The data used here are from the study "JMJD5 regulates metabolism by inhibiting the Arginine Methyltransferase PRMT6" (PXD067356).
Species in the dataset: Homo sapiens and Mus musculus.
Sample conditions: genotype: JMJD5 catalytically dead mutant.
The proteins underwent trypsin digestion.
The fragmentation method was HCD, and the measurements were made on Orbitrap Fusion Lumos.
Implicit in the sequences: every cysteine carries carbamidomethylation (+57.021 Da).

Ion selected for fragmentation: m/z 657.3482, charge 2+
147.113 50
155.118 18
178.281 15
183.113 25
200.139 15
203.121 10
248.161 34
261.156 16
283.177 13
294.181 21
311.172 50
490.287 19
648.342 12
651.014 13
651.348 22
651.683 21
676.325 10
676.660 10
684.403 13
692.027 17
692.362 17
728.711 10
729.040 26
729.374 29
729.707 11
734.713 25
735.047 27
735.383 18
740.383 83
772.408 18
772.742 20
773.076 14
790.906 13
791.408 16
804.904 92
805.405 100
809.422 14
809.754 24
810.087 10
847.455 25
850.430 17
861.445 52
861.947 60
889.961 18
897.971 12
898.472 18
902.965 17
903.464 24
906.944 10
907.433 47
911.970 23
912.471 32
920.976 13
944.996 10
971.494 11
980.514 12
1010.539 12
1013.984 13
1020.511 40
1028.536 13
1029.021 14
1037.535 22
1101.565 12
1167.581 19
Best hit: ERPTFFEIFK (very likely, 90%)
PTMs: none
Calculated mass: 1312.6816 Da
Matched intensity: 14%
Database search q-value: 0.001
Observed mass: 1312.682 Da
Order not fixed by the main ion series: E1-R2, P3-E7
Ion assignments:
147.113 → y1
294.181 → y2
648.342 → prec-H2O(2+)
907.433 → b7
1010.539 → y8-H2O
1020.511 → b8
1028.536 → y8
1167.581 → b9